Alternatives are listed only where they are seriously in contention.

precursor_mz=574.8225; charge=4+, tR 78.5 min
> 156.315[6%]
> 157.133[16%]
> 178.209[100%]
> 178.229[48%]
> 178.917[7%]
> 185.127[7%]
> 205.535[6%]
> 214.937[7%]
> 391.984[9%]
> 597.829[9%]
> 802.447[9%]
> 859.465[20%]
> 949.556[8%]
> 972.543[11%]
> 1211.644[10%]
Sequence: ALESPERPFLAILGGAK[+114.0429]VADK
Confidence: fairly high, 85%
Other candidates: none close
PTMs: a diglycine remnant of ubiquitin on K17 | Intensity explained: 27% | Backbone bonds with an ion: 5 of 20 | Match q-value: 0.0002 | From protein: Phosphoglycerate kinase 1 (PGK1, P00558) | Protein's organism: Homo sapiens | Order not shown by the fragments: A1-L2, E3-A11, G15-K21
Peaks accounted for:
y_8 859.465
a_2 157.133
y_9 972.543
b_11 1211.644
y_7 802.447
b_2 185.127

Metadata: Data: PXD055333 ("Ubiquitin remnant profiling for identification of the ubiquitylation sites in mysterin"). The biological source of the sample is Homo sapiens. Recorded for this sample: strain: HEK293T; material: cells; genotype: mysterin RING finger and RZ finger mutant (H4014N/H4509A) overexpression; extract: K-ε-GG ubiquitin remnant peptide enrichment. Protease for the digest: trypsin. The measurements used Orbitrap Fusion Lumos as the mass spectrometer and HCD for fragmentation.